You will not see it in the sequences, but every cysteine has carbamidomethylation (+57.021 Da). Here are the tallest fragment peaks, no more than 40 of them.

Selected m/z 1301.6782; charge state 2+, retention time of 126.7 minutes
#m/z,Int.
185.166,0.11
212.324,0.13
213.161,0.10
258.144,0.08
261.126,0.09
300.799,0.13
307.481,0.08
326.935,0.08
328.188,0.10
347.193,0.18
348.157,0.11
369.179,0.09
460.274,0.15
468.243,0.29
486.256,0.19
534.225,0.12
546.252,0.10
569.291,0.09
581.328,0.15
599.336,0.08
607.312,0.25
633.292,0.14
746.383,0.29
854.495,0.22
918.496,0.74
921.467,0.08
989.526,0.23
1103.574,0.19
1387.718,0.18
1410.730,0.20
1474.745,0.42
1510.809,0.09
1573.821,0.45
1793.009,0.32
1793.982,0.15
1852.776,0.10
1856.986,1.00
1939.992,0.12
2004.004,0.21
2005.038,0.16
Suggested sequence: VIDASIM(ox)PSVVSGNLNAPTIM(ox)IAEK (99%)
PTMs: oxidation on M7 and oxidation on M21 | Monoisotopic mass: 2601.3394 Da | Precursor mass error: +0.9 ppm | Explained intensity: 73% | Bonds covered: 14 of 24 | Neutral mass: 2601.342 Da | Order not shown by the fragments: V1-I2, A4-S5, P8-V10, G13-L15, P18-I20, A23-K25
Interpreted peaks:
* 185.166 = a2
* 213.161 = b2
* 258.144 = y2-18
* 261.126 = int(IM(ox))
* 328.188 = b3
* 347.193 = y3
* 348.157 = int(SIM(ox))
* 460.274 = y4
* 468.243 = b5-18
* 486.256 = b5
* 581.328 = b6-18
* 599.336 = b6
* 607.312 = y5
* 746.383 = b7
* 854.495 = y8-64
* 918.496 = y8
* 989.526 = y9
* 1103.574 = y10
* 1387.718 = y13
* 1474.745 = y14
* 1573.821 = y15
* 1856.986 = y18
* 2004.004 = y19

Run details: The sample was sourced from Rattus norvegicus. Sample conditions: strain: Sprague-Dawley; material: liver; treatment: none (standard diet alone); dose: 0 mg/kg body weight; medium: standard diet; time: 12 weeks. Digested with trypsin. Acquisition details: instrument Q Exactive, fragmentation HCD.